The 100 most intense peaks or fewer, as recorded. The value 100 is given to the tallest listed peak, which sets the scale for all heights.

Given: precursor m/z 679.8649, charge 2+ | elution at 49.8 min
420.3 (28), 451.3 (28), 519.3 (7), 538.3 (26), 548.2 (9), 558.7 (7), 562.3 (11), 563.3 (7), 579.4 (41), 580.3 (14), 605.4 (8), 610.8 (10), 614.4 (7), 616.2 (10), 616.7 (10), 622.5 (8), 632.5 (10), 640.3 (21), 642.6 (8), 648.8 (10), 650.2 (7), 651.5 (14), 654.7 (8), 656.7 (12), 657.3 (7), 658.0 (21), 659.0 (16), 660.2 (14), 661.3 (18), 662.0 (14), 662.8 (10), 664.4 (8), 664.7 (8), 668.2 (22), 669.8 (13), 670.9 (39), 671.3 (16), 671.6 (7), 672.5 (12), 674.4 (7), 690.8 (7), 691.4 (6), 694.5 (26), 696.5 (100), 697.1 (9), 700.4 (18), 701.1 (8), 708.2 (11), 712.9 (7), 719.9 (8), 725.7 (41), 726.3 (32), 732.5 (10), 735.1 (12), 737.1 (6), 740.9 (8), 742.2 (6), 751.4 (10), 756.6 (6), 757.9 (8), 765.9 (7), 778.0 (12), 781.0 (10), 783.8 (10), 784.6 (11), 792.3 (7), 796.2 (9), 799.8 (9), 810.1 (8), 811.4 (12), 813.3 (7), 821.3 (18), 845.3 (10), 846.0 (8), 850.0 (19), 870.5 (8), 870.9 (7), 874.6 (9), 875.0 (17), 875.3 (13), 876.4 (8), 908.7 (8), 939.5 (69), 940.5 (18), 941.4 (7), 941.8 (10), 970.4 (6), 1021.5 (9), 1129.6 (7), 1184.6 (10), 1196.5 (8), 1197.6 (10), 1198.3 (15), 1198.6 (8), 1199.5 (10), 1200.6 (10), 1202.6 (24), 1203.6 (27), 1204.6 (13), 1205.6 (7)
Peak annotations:
451.3 y3 +IYR
538.3 y4 +S
939.5 y8
420.3 b1 +(tmtpro)-D
519.3 b2 +V
1021.5 b7
1184.6 b8 +Y
670.9 precursor-H2O++
940.5 y8 13C
First choice: (tmtpro)-DVSQSSIYR
Confidence in the match: good
Lower-ranked matches: none
Modifications: a TMTpro tag on the N-terminus
Chemical formula: C52[13C]7H96N14[15N]2O20
Precursor error: -0.7 ppm
Matched intensity: 17%
Bond coverage: 6 of 8
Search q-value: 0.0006

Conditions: Sample species: Macaca mulatta. Proteins were cut into peptides with trypsin. The mass spectrometer was Orbitrap Fusion. MS2 resolution: low (0.5 m/z tolerance).